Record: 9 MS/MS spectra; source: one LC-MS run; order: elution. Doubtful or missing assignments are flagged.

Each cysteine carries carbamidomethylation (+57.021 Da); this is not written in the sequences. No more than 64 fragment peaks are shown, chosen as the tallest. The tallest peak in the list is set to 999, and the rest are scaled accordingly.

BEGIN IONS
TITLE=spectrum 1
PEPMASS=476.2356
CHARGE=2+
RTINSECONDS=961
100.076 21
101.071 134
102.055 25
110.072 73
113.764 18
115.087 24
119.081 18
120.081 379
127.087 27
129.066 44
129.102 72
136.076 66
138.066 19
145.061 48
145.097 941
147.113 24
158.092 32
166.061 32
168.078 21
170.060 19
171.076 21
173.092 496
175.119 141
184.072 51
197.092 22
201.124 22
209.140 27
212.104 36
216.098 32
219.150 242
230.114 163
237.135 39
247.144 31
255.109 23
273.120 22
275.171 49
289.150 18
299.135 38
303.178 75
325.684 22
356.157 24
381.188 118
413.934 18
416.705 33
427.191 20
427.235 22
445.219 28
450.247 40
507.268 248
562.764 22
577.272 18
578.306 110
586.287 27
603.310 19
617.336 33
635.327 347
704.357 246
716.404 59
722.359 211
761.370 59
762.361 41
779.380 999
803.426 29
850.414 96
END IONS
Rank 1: TAGSGAGFGAR (confidence 99%)
Fragment assignments: int. AG-CO 101.071; imm F 120.081; int. AG 129.066; int. GS 145.061; a2 145.097; y1-NH3 158.092; b2 173.092; y1 175.119; b3-H2O 212.104; int. AGS 216.098; b3 230.114; int. AGSG 273.120; b4-H2O 299.135; y3 303.178; b5-H2O 356.157; y9-H2O++ 381.188; y10-H2O++ 416.705; b6-H2O 427.191; y4 450.247; y5 507.268; y6 578.306; y7 635.327; y8 722.359; y9-H2O 761.370; y9-NH3 762.361; y9 779.380; y10 850.414

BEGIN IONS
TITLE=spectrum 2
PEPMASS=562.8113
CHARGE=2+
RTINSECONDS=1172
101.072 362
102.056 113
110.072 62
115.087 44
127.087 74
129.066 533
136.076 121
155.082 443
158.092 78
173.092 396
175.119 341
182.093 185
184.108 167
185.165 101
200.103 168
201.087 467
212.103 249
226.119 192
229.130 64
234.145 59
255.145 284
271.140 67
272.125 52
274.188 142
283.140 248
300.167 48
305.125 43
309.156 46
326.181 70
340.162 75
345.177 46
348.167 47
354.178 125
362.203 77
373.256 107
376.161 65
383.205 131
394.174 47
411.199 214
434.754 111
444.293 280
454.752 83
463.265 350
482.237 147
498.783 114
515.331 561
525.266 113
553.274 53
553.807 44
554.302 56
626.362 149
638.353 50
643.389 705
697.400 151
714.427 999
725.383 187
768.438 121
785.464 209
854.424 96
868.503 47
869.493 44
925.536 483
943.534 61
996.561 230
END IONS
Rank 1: GAAGT(-18.01)AAQAAVVR (confidence 90%)
Fragment assignments: a2 101.072; int. T(-18.01)A-CO 127.087; b2 129.066; int. T(-18.01)A 155.082; y1-NH3 158.092; y1 175.119; b3-H2O 182.093; b3 200.103; int. AGT(-18.01) 212.103; int. T(-18.01)AA 226.119; int. AAQ 271.140; y2 274.188; int. AAGT(-18.01) 283.140; b5 340.162; int. T(-18.01)AAQ 354.178; y3 373.256; a6 383.205; b6 411.199; y9++ 434.754; y4 444.293; y10-NH3++ 454.752; y10++ 463.265; b7 482.237; y11++ 498.783; y5 515.331; p-H2O++ 553.807; p-NH3++ 554.302; y6-NH3 626.362; y6 643.389; y7-NH3 697.400; y7 714.427; y8-NH3 768.438; y8 785.464; y9 868.503; y11 996.561

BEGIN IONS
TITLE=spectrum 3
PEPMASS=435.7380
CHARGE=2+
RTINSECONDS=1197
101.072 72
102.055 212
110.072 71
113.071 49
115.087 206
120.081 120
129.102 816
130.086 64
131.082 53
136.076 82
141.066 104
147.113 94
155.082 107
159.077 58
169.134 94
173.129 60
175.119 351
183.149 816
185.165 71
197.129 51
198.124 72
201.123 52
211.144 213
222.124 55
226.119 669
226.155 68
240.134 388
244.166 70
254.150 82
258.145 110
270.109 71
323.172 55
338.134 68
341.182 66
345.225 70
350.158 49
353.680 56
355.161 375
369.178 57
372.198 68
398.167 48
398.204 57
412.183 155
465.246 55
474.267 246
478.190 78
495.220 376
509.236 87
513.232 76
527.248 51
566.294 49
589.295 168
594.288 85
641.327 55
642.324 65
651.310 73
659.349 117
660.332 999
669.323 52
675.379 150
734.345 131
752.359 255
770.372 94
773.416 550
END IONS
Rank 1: PLADEVAR (confidence 99%)
Fragment assignments: imm E 102.055; y1 175.119; a2 183.149; b2 211.144; y3 345.225; y4 474.267; y5 589.295; y6-H2O 642.324; y6 660.332; y7 773.416

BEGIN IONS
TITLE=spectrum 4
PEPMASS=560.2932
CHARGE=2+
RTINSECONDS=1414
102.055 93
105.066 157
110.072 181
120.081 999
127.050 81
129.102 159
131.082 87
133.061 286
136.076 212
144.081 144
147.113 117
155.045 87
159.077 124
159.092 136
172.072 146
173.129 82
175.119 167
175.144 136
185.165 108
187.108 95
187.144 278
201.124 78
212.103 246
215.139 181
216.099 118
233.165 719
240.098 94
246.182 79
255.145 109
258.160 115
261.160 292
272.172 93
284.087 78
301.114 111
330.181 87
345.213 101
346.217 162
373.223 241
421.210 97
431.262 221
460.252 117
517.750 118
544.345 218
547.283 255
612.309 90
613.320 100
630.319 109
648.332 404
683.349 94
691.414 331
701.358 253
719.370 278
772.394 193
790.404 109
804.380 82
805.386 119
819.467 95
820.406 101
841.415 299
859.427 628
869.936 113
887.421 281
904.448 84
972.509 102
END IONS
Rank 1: FLS(-18.01)AATSSTPR (confidence 40%); or FLSAAT(-18.01)SSTPR (confidence 40%)
The site of the modification is ambiguous.
Fragment assignments, assuming the first: imm F 120.081; y1 175.119; int. S(-18.01)AA 212.103; a2 233.165; y2-NH3 255.145; b2 261.160; y2 272.172; b3 330.181; y3 373.223; y9-H2O++ 421.210; y4 460.252; y5 547.283; y6-H2O 630.319; y6 648.332; y7-H2O 701.358; y7 719.370; y8-H2O 772.394; y8 790.404; y9-H2O 841.415; y9 859.427; y10 972.509

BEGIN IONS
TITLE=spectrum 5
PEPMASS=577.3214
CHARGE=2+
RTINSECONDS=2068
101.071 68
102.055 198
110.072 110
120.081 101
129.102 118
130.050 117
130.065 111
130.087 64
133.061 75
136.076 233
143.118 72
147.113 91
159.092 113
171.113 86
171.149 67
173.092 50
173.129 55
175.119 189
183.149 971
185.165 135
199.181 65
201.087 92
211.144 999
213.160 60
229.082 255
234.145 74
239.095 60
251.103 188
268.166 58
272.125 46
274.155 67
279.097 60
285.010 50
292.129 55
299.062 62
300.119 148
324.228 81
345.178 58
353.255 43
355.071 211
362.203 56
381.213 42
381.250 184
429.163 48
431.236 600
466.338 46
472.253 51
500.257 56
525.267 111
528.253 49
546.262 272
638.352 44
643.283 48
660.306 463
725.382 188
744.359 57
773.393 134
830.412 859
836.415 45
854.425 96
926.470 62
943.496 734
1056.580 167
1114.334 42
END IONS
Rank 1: PLIGINDGAGAR (confidence 99%)
Fragment assignments: int. IG-CO 143.118; int. IG 171.113; y1 175.119; a2 183.149; b2 211.144; b3 324.228; a4 353.255; b4 381.250; y5 431.236; y10++ 472.253; y6-H2O 528.253; y6 546.262; y7-NH3 643.283; y7 660.306; y8 773.393; y9 830.412; y10-NH3 926.470; y10 943.496; y11 1056.580

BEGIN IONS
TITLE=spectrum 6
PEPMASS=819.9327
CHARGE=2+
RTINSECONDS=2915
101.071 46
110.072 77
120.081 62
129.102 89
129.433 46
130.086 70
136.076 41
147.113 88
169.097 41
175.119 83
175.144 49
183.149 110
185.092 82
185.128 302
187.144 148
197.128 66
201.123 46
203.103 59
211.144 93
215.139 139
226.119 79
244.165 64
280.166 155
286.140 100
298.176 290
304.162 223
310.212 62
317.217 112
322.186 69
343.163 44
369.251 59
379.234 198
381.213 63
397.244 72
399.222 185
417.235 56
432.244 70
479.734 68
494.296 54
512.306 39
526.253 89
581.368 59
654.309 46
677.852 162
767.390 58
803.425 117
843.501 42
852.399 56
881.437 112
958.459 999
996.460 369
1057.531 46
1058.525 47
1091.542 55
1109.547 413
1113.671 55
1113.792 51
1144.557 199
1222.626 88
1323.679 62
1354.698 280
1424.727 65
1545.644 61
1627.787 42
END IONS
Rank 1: ITTTLLN(+0.98)NLQTYDK (confidence 95%)
Fragment assignments: imm Q 101.071; y1-H2O 129.102; y1-NH3 130.086; imm Y 136.076; y1 147.113; a2 187.144; b2-H2O 197.128; b2 215.139; b3-H2O 298.176; int. LN(+0.98)N 343.163; b4-H2O 399.222; b4 417.235; b5-H2O 512.306; y4 526.253; y5 654.309; y6 767.390; y7 881.437; y8 996.460; y9-H2O 1091.542; y9 1109.547; y10 1222.626; y11 1323.679; y12 1424.727

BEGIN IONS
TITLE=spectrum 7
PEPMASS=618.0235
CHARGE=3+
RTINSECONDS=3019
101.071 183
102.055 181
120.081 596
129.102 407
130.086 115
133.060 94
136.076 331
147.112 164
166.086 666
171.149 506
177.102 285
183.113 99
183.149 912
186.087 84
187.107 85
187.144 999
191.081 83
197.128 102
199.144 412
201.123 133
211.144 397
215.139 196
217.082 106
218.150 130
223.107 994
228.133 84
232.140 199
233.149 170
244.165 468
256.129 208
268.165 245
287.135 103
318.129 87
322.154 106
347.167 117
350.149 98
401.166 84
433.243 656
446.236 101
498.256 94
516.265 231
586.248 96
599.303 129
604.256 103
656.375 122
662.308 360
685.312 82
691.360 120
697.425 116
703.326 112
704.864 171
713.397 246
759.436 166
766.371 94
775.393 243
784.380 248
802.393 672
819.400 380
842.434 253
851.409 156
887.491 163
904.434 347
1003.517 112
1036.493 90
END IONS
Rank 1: SKPTIAVVTLEGPIVN(+0.98)GR (confidence 80%)
Fragment assignments: imm E 102.055; y2 232.140; y3 347.167; y4 446.236; y6 656.375; b7 697.425; y7 713.397; y8 842.434

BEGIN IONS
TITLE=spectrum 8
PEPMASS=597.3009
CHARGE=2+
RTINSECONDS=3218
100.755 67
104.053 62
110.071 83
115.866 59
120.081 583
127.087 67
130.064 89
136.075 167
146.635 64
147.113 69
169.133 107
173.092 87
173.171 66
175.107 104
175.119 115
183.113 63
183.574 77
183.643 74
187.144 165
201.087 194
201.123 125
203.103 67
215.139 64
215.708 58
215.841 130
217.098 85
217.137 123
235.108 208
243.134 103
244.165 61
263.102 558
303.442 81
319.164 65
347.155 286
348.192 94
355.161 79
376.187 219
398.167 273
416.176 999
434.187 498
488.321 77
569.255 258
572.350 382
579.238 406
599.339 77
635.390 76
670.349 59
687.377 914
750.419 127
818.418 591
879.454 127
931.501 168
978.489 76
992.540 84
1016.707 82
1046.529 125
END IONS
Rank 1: FDLMN(+0.98)GIQVR (confidence 99%)
Fragment assignments: imm M 104.053; imm F 120.081; y1 175.119; a2 235.108; b2 263.102; a3 348.192; b3 376.187; y5 572.350; y6-NH3 670.349; y6 687.377; y7 818.418; y8 931.501; y9 1046.529

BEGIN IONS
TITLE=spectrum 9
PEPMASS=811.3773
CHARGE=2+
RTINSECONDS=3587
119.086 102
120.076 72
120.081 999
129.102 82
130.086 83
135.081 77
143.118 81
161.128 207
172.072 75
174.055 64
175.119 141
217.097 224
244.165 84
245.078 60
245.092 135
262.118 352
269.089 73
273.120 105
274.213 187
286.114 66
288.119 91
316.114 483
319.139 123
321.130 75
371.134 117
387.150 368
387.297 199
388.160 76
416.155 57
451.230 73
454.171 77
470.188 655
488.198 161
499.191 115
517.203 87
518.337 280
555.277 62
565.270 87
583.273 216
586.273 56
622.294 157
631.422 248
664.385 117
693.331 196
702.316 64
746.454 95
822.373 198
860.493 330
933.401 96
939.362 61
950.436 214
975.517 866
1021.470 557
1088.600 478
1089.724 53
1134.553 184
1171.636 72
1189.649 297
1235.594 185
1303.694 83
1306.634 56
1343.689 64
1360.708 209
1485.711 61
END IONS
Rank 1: (+27.99)-TDAATLAQEAGNFER (confidence 90%)
Fragment assignments: imm F 120.081; int. GN 172.072; y1 175.119; b2 245.078; int. NF 262.118; a3 288.119; b3 316.114; int. GNF 319.139; b4 387.150; y3 451.230; b5-H2O 470.188; b5 488.198; y4 565.270; b6-H2O 583.273; y5 622.294; y6 693.331; y7 822.373; y8-NH3 933.401; y8 950.436; y9 1021.470; y10 1134.553; y11 1235.594; y12 1306.634

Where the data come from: The study's record names Homo sapiens and Mycobacterium tuberculosis H37Rv. The proteins underwent trypsin digestion. Acquired on Q Exactive HF-X.